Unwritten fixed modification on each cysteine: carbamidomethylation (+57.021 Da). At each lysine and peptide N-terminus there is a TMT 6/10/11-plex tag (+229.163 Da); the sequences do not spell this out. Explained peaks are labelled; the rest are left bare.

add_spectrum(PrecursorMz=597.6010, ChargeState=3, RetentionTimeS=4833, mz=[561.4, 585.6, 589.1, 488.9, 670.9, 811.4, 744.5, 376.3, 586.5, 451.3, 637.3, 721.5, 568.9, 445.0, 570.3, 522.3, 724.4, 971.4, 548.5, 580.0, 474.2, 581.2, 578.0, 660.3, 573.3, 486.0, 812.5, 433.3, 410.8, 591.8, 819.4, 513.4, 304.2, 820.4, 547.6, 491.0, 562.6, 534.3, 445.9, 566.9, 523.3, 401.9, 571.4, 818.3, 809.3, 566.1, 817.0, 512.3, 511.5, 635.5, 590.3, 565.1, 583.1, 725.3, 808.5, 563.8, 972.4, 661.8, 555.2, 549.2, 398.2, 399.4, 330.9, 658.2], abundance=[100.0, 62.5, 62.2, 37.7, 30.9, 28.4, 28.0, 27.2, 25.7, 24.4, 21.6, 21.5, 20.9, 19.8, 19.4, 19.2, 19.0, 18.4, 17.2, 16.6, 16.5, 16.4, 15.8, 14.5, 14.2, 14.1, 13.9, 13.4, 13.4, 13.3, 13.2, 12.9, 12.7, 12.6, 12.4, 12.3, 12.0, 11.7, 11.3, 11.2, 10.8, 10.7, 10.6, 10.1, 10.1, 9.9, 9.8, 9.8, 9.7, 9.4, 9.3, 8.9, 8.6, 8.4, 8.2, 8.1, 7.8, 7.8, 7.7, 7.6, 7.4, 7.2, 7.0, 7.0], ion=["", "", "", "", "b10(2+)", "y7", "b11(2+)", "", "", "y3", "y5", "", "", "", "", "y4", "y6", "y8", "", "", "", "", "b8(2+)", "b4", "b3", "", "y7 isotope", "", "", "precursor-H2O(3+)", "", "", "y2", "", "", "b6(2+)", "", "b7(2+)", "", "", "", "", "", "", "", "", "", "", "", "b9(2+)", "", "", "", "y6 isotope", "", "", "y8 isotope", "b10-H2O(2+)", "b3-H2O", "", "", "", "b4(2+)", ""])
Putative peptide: LTESCCSSDAFER - very strong
PTMs: only the fixed ones
Monoisotopic mass: 1789.7814 Da
Mass error: -0.1 ppm
Matched intensity: 31%
Bonds covered: 9 of 12
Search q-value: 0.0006
Protein match: TATA element modulatory factor (TMF1, P82094)
Protein positions: 313-325
Organism: Homo sapiens

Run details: The sample originates from Homo sapiens. Proteins were digested with trypsin. Spectra from Orbitrap Fusion, fragmentation method CID. The fragment scans are low resolution (about ±0.5 m/z).